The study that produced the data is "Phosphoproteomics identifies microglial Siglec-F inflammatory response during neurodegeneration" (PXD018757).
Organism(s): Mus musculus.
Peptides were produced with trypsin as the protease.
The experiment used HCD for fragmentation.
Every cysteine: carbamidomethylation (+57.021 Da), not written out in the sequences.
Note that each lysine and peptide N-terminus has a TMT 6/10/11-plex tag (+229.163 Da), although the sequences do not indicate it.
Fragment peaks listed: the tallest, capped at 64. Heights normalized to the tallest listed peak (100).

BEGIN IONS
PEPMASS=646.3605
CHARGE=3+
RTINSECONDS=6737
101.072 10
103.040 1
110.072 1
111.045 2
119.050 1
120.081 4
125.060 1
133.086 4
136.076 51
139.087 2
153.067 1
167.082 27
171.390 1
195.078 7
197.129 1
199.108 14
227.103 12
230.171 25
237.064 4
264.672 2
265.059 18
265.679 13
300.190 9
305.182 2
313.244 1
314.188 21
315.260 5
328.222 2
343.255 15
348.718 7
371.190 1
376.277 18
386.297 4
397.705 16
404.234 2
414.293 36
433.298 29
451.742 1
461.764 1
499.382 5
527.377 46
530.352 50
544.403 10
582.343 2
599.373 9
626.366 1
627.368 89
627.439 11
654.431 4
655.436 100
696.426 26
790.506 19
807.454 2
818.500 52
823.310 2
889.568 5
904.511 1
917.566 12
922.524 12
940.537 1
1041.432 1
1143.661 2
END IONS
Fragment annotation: 655.436 b(4); 818.500 b(5); 136.076 immonium Y; 530.352 y(3); 527.377 b(3); 414.293 b(2); 433.298 y(2); 696.426 y(5)-H3PO4; 230.171 tag ion; 790.506 a(5); 265.059 int(PS[Phospho]); 376.277 y(1); 397.705 y(5)++; 343.255 b(1); 199.108 int(PE-CO); 265.679 y(3)++; 917.566 b(6); 227.103 int(PE); 922.524 y(7)-H3PO4; 627.439 a(4); 101.072 immonium Q; 599.373 y(4)-H3PO4; 300.190 y(4)-H3PO4++; 348.718 y(5)-H3PO4++; 315.260 a(1); 499.382 a(3); 889.568 a(6); 237.064 int(PS[Phospho]-CO); 386.297 a(2); 1143.661 b(8); 461.764 y(7)-H3PO4++; 197.129 int(VP)
Peptide: LALQYVPEPS[Phospho]PGK 0.99
Modified residues: phosphorylation on S10
Theoretical neutral mass: 1936.0477 Da
Intensity explained: 76%
Bonds covered: 10 of 12
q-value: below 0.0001
Protein: Synaptotagmin-like protein 2 (Sytl2, Q99N50)
Protein positions: 790-802
Organism: Mus musculus
Observed mass: 1936.060 Da